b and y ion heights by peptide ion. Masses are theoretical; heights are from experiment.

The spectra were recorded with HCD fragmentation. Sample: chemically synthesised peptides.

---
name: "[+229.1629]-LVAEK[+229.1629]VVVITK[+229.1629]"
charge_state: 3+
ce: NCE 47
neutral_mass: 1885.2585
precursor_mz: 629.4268
peaks:
- [343.254, 999, "b1"]
- [376.276, 509, "y1"]
- [442.323, 569, "b2"]
- [477.323, 599, "y2"]
- [500.334, 509, "b5++"]
- [513.360, 290, "b3"]
- [549.868, 470, "b6++"]
- [590.407, 390, "y3"]
- [599.402, 380, "b7++"]
- [622.939, 50, "y7++"]
- [642.402, 340, "b4"]
- [648.936, 180, "b8++"]
- [687.460, 30, "y8++"]
- [689.476, 270, "y4"]
- [705.478, 20, "b9++"]
- [722.979, 40, "y9++"]
- [772.513, 30, "y10++"]
- [788.544, 190, "y5"]
- [887.613, 70, "y6"]
- [999.660, 60, "b5"]
- [1098.729, 50, "b6"]
- [1197.797, 30, "b7"]

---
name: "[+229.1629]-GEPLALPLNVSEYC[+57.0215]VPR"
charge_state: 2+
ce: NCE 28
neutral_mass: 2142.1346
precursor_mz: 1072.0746
peaks:
- [272.172, 143, "y2"]
- [287.192, 48, "b1"]
- [416.234, 951, "b2"]
- [626.371, 238, "b4"]
- [694.334, 190, "y5"]
- [697.408, 571, "b5"]
- [810.492, 999, "b6"]
- [864.461, 95, "y15++"]
- [910.409, 95, "y7"]
- [1009.477, 48, "y8"]
- [1333.657, 904, "y11"]
- [1446.741, 190, "y12"]
- [1517.778, 143, "y13"]
- [1727.915, 238, "y15"]
- [1871.977, 48, "b15"]

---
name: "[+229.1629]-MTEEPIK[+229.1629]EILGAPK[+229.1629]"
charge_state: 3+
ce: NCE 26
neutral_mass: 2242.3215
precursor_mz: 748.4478
peaks:
- [357.739, 50, "y5++"]
- [361.211, 150, "b1"]
- [376.276, 160, "y1"]
- [473.328, 669, "y2"]
- [544.366, 120, "y3"]
- [591.301, 100, "b3"]
- [601.387, 609, "y4"]
- [644.373, 480, "b7++"]
- [657.431, 130, "y8++"]
- [708.894, 539, "b8++"]
- [714.471, 719, "y5"]
- [720.344, 260, "b4"]
- [762.500, 509, "y10++"]
- [765.436, 929, "b9++"]
- [821.978, 999, "b10++"]
- [827.021, 200, "y11++"]
- [827.555, 220, "y6"]
- [850.489, 340, "b11++"]
- [886.007, 819, "b12++"]
- [891.542, 60, "y12++"]
- [930.480, 50, "b6"]
- [942.066, 240, "y13++"]
- [956.598, 100, "y7"]

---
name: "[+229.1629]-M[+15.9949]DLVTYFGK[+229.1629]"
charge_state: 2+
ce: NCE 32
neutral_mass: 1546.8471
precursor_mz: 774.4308
peaks:
- [376.276, 250, "y1"]
- [377.206, 140, "b1"]
- [433.297, 549, "y2"]
- [492.233, 380, "b2"]
- [580.366, 589, "y3"]
- [605.317, 240, "b3"]
- [704.385, 300, "b4"]
- [743.429, 629, "y4"]
- [805.433, 110, "b5"]
- [844.477, 999, "y5"]
- [943.545, 490, "y6"]
- [968.496, 90, "b6"]
- [1056.629, 709, "y7"]
- [1115.564, 80, "b7"]
- [1171.656, 320, "y8"]

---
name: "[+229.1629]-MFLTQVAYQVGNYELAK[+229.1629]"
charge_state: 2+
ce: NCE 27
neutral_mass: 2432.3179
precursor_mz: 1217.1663
peaks:
- [361.211, 300, "b1"]
- [376.276, 709, "y1"]
- [447.313, 320, "y2"]
- [508.279, 360, "b2"]
- [560.397, 330, "y3"]
- [621.363, 500, "b3"]
- [689.440, 240, "y4"]
- [722.411, 390, "b4"]
- [850.469, 549, "b5"]
- [852.503, 150, "y5"]
- [949.538, 999, "b6"]
- [966.546, 120, "y6"]
- [1020.575, 709, "b7"]
- [1023.567, 899, "y7"]
- [1122.636, 370, "y8"]
- [1183.638, 430, "b8"]
- [1250.694, 350, "y9"]
- [1311.697, 310, "b9"]
- [1410.765, 290, "b10"]
- [1413.758, 310, "y10"]
- [1484.795, 380, "y11"]
- [1583.863, 150, "y12"]
- [1711.922, 60, "y13"]
- [1812.969, 90, "y14"]
- [1987.020, 50, "b15"]

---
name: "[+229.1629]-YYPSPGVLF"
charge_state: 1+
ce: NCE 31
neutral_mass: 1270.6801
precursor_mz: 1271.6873
peaks:
- [393.234, 809, "b1"]
- [532.313, 290, "y5"]
- [556.297, 999, "b2"]
- [653.350, 70, "b3"]
- [716.398, 140, "y7"]
- [740.382, 589, "b4"]
- [879.461, 140, "y8"]
- [894.456, 200, "b6"]
- [993.524, 330, "b7"]
- [1106.608, 220, "b8"]

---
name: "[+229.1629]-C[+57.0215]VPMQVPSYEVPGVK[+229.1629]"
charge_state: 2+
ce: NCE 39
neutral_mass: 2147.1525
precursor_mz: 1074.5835
peaks:
- [376.276, 280, "y1"]
- [390.201, 819, "b1"]
- [475.344, 50, "y2"]
- [489.269, 519, "b2"]
- [532.366, 50, "y3"]
- [586.322, 30, "b3"]
- [629.418, 999, "y4"]
- [717.363, 110, "b4"]
- [728.487, 100, "y5"]
- [845.421, 310, "b5"]
- [857.529, 20, "y6"]
- [944.490, 150, "b6"]
- [1020.593, 20, "y7"]
- [1204.677, 80, "y9"]
- [1303.746, 10, "y10"]
- [1420.680, 10, "b10"]

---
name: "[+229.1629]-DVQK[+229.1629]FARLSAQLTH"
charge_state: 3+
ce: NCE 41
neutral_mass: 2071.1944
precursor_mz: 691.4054
peaks:
- [156.077, 999, "y1"]
- [257.124, 160, "y2"]
- [345.197, 150, "b1"]
- [370.208, 10, "y3"]
- [444.266, 40, "b2"]
- [465.295, 40, "b4++"]
- [538.829, 40, "b5++"]
- [572.324, 30, "b3"]
- [574.347, 40, "b6++"]
- [652.398, 30, "b7++"]
- [708.940, 10, "b8++"]
- [752.456, 50, "b9++"]
- [787.975, 80, "b10++"]
- [852.004, 160, "b11++"]
- [864.510, 10, "y13++"]
- [908.546, 20, "b12++"]
- [959.070, 20, "b13++"]